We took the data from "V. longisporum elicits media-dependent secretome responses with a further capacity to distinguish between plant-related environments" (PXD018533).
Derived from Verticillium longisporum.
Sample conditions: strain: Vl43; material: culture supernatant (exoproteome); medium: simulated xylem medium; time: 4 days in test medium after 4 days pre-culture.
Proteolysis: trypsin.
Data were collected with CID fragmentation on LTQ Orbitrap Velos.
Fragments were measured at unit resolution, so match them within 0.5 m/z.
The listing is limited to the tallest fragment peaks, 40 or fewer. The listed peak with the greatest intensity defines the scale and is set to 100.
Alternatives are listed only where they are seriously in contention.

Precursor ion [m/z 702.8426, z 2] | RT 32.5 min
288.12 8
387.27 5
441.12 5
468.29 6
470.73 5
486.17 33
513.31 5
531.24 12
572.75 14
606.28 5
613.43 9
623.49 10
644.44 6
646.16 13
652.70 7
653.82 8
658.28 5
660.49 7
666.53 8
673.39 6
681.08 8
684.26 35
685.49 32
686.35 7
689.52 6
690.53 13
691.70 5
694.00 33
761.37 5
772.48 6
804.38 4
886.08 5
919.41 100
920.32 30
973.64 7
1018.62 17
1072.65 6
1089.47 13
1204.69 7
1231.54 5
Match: VTDAVN(+0.98)C(+57.02)IDQLR, confident, 99%
Chemical formula: C57H97N17O22S
Theoretical neutral mass: 1403.6715 Da
Precursor error: -0.6 ppm
Explained intensity: 55%
Bonds covered: 7 of 11
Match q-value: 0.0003
Stretches of unproven order: V1-T2, D9-R12
Explained peaks: 288.12 (y2 or a3) | 387.27 (b4) | 468.29 (b5-H2O) | 486.17 (b5) | 513.31 (y4-H2O) | 531.24 (y4) | 644.44 (y5) | 694.00 (p-H2O++) | 761.37 (b7) | 804.38 (y6) | 919.41 (y7) | 920.32 (y7 13C) | 1018.62 (y8) | 1089.47 (y9) | 1204.69 (y10)